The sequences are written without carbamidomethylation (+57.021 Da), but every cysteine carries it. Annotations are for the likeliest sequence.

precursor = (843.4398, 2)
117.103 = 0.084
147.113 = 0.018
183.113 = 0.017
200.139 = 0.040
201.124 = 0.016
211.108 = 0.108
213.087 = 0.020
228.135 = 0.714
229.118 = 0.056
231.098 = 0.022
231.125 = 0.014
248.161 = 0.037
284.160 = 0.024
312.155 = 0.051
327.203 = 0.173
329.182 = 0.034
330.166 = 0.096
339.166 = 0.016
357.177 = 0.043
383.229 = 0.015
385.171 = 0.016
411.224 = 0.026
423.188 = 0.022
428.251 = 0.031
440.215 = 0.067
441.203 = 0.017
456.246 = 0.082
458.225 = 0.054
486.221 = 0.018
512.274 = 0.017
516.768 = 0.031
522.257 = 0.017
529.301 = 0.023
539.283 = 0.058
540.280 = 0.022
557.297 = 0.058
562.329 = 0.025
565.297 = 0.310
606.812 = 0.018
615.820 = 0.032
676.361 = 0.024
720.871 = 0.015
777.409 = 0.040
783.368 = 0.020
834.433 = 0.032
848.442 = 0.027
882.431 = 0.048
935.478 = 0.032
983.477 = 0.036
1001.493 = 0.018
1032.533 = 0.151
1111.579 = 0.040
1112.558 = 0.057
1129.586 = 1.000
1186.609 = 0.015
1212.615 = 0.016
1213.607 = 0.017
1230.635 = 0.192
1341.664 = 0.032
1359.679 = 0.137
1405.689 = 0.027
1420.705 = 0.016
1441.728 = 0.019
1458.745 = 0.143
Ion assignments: 147.113 is y1 +K | 248.161 is y2 +T | 676.361 is y6 | 777.409 is y7 +T | 848.442 is y8 +A | 935.478 is y9 +S | 1032.533 is y10 +P | 516.768 is y10++ | 1129.586 is y11 +P | 565.297 is y11++ | 1230.635 is y12 +T | 615.820 is y12++ | 1359.679 is y13 +E | 1458.745 is y14 +V | 228.135 is b2 +VQ | 327.203 is b3 +V | 456.246 is b4 +E | 557.297 is b5 +T | 1111.579 is y11-H2O | 1112.558 is y11-NH3 | 1212.615 is y12-H2O | 1213.607 is y12-NH3 | 606.812 is y12-H2O++ | 1341.664 is y13-H2O | 1441.728 is y14-NH3 | 720.871 is y14-H2O++ | 211.108 is b2-NH3 | 539.283 is b5-H2O | 1420.705 is b14-H2O | 200.139 is a2 | 428.251 is a4 | 529.301 is a5 | 834.433 is precursor-H2O++ | 183.113 is internal VT-H2O | 201.124 is internal VT | 213.087 is internal ET-H2O | 229.118 is internal VE | 231.098 is internal ET | 312.155 is internal VET-H2O | 330.166 is internal VET | 339.166 is internal QVE-H2O | 357.177 is internal QVE | 458.225 is internal QVET | 540.280 is b5-H2O M+1
Ranked matches:
* VQVETPPSATNTNVTK 99%
Modifications: none | Elemental formula: C71H120N20O27 | Theoretical neutral mass: 1684.8632 Da | Matched intensity: 88% | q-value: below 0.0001 | Stretches of unproven order: V1-Q2, N11-V14

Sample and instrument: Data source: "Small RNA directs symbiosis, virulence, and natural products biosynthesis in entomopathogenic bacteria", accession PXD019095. Species of origin: Photorhabdus laumondii. Digest: trypsin. Acquisition instrument: Q Exactive.